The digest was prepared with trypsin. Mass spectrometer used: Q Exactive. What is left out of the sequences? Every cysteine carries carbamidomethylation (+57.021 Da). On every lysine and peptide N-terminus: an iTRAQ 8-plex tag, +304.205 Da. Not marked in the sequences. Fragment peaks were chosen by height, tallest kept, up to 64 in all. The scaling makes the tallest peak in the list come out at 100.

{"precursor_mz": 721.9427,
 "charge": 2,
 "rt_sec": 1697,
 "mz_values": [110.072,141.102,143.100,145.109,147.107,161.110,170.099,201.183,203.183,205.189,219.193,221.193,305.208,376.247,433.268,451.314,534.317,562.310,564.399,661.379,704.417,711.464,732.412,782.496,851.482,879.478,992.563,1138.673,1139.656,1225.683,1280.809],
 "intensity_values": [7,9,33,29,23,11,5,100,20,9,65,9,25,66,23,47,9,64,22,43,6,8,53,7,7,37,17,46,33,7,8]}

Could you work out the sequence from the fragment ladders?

The uncharged mass of the precursor at m/z 721.9427 (2+) is 1441.871 Da.

Start at 19.018 (water plus a proton) and follow the y series from the C-terminus:
y1 451.314: +432.296 = K(+304.21)
y2 564.399: +113.085 = L/I
y3 711.464: +147.065 = F
y4 782.496: +71.032 = A
Delta mass, final y ion to intact peptide (MH+): 660.38 = an unread stretch

b series, read from the N-terminus, beginning at a proton (1.007):
b1 376.247: +375.240 = A with the terminal +304.21
b2 433.268: +57.021 = G
b3 562.310: +129.042 = E
b4 661.379: +99.069 = V
b5 732.412: +71.033 = A
b6 879.478: +147.066 = F
b7 992.563: +113.085 = L/I
Step from the final b ion to the whole peptide (MH+ - H2O): 432.30 = K(+304.21)

Matched to AGEVAFIK, 1441.875 Da calc. Note that the steps do not separate L from I.

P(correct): 99%
Assignments: 305.208 = intact tag, 376.247 = b1, 433.268 = b2, 451.314 = y1, 534.317 = y7^2, 562.310 = b3, 564.399 = y2, 661.379 = b4, 704.417 = a5, 711.464 = y3, 732.412 = b5, 782.496 = y4, 851.482 = a6, 879.478 = b6, 992.563 = b7